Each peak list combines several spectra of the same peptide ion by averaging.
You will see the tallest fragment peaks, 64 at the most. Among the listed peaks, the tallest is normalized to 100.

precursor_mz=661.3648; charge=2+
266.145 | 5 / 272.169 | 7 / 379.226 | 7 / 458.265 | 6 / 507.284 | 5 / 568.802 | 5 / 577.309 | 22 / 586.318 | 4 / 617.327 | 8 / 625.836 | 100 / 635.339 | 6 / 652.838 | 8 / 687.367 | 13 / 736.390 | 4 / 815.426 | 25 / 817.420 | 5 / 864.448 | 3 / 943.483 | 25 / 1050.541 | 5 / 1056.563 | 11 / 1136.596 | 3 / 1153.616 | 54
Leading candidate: APPLQQTQSVPR
ID confidence: 0.99
Modifications: none | Formula: C57H96N18O18 | Theoretical neutral mass: 1320.7150 Da | Share of listed intensity explained: 98%
Matched peaks:
266.145 | 5 b3 / 272.169 | 7 y2 / 379.226 | 7 b4 / 458.265 | 6 y4 / 507.284 | 5 b5 / 568.802 | 5 y10-NH3(2+) / 577.309 | 22 y10(2+) / 586.318 | 4 y5 / 617.327 | 8 b6-H2O / 625.836 | 100 y11(2+) / 635.339 | 6 b6 / 652.838 | 8 precursor-NH3(2+) / 687.367 | 13 y6 / 736.390 | 4 b7 / 815.426 | 25 y7 / 817.420 | 5 ? / 864.448 | 3 b8 / 943.483 | 25 y8 / 1050.541 | 5 b10 / 1056.563 | 11 y9 / 1136.596 | 3 y10-NH3 / 1153.616 | 54 y10

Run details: The sample is from Zea mays. For these spectra the fragmentation method was CID.